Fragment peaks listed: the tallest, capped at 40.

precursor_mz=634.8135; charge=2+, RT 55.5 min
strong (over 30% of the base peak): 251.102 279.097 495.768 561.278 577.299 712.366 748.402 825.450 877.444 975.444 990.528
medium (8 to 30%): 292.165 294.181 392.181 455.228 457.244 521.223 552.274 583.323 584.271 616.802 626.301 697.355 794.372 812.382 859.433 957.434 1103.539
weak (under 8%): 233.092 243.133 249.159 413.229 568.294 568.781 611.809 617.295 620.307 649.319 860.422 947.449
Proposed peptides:
- DYLEKYYKF [near certain, 99%]
Modifications: none
Chemical formula: C63H85N11O17
Bond coverage: 8 of 8
Source protein: Nicotinamide N-methyltransferase (NNMT, P40261)
Fragment ions: y8^2 at 577.299; b7 at 975.444; a2 at 251.102; y6 at 877.444; y7 at 990.528; y5 at 748.402; b2 at 279.097; y7^2 at 495.768; prec-17^2 at 626.301; b6 at 812.382; internal-KYYK at 583.323; b8 at 1103.539; b3 at 392.181; b4 at 521.223; y2 at 294.181; y3 at 457.244; y6-18 at 859.433; internal-EKYY at 584.271; internal-KY at 292.165; b7-18 at 957.434; b6-18 at 794.372; internal-KYY at 455.228; b8^2 at 552.274; y8-17^2 at 568.781; y6-17 at 860.422; y4 at 620.307; internal-LE at 243.133; b5 at 649.319; a7 at 947.449; y8-18^2 at 568.294

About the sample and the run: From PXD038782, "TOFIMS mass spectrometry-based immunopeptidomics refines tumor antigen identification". The biological source of the sample is Homo sapiens. The sample: extract: HLA ligand immunoaffinity purification; method: Orbitrap Fusion Lumos DDA. Enzyme field: none; sample not digested. Fragmentation type: CID.